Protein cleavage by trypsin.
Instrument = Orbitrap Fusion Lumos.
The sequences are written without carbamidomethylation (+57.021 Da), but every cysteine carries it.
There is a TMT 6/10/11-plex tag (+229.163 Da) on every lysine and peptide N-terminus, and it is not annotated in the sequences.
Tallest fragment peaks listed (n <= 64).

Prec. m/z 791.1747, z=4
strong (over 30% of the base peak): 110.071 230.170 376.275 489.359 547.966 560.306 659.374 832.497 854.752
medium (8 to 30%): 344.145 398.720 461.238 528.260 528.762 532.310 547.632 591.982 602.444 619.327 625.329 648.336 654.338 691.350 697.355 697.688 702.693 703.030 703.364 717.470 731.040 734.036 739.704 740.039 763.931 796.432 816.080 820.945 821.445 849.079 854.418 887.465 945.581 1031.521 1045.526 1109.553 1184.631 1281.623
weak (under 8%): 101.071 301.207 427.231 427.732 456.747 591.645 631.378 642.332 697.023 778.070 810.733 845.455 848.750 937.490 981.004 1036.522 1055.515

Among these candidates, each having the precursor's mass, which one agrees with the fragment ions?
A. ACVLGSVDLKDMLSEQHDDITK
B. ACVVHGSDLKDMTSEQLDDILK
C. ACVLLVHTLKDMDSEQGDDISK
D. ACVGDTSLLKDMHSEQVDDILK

B

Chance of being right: 99%
Peak identities: 376.275 -> y1 | 489.359 -> y2 | 602.444 -> y3 | 717.470 -> y4 | 832.497 -> y5 | 945.581 -> y6 | 301.207 -> b1 | 461.238 -> b2 | 560.306 -> b3 | 659.374 -> b4 | 796.432 -> b5 | 398.720 -> b5++ | 427.231 -> b6++ | 1055.515 -> b8 | 528.260 -> b8++ | 820.945 -> b11++ | 547.632 -> b11+++ | 697.023 -> b15+++ | 739.704 -> b16+++ | 1036.522 -> b15-NH3++ | 532.310 -> a3 | 631.378 -> a4 | 344.145 -> internal-LDD | 101.071 -> immonium Q | 110.071 -> immonium H | 230.170 -> cleaved tag | 528.762 -> b8++ isotope | 547.966 -> b11+++ isotope | 697.355 -> b15+++ isotope | 697.688 -> b15+++ 2nd isotope | 821.445 -> b11++ isotope